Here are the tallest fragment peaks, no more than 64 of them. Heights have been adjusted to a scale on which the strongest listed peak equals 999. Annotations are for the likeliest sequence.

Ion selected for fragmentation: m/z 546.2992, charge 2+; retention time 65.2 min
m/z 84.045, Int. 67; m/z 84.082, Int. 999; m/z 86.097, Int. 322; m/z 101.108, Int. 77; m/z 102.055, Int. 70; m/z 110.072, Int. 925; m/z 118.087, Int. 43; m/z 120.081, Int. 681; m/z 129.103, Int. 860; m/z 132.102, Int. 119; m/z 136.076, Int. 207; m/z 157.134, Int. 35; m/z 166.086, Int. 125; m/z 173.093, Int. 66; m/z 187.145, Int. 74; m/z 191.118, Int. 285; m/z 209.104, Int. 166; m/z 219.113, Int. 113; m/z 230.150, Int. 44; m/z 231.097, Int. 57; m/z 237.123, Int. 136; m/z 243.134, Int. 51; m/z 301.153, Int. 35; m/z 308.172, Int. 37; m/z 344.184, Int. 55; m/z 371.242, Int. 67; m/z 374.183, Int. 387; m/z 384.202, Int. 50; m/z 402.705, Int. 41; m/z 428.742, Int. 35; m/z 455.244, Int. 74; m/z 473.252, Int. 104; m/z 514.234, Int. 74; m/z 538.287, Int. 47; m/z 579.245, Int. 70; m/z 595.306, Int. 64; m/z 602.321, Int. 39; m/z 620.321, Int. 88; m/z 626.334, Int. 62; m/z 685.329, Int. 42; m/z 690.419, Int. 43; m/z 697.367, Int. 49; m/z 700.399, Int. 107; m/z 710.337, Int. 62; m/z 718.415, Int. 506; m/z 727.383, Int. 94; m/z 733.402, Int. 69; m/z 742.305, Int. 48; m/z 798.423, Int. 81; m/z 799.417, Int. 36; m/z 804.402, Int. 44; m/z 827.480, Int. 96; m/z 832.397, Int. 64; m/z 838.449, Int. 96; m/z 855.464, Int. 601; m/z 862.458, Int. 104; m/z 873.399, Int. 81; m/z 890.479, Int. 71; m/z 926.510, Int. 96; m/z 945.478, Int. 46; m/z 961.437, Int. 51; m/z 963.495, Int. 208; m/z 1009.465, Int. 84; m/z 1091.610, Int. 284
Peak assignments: y1 166.09, y2 237.12, y3 374.18, y4 473.25, y5 620.32, y6 733.40, y8 963.50, b2 230.15, b6 718.42, b8 926.51, y2-H2O 219.11, y4-H2O 455.24, y8-H2O 945.48, b5-NH3 602.32, b6-H2O 700.40, b7-NH3 838.45, a1 101.11, a6 690.42, internal HA 209.10, internal TE 231.10, internal EL 243.13, internal VHA 308.17, internal TEL 344.18, internal FVH 384.20, immonium E-H2O 84.05, immonium K-NH3 84.08, immonium L/I 86.10, immonium E 102.06, immonium H 110.07, immonium F 120.08
Likeliest peptide: KTELFVHAF
Match confidence: 99%
Modifications: none; Formula: C53H78N12O13; Share of listed intensity explained: 59%; Protein: Inositol polyphosphate 4-phosphatase type II (INPP4B, O15327); Location: 453-461; Organism: Homo sapiens; Order not shown by the fragments: none

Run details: Source organism: Homo sapiens. Experimental condition: extract: MHC class I immunoprecipitated peptides. Protease treatment was omitted before the peptides were measured. Acquired on orbitrap.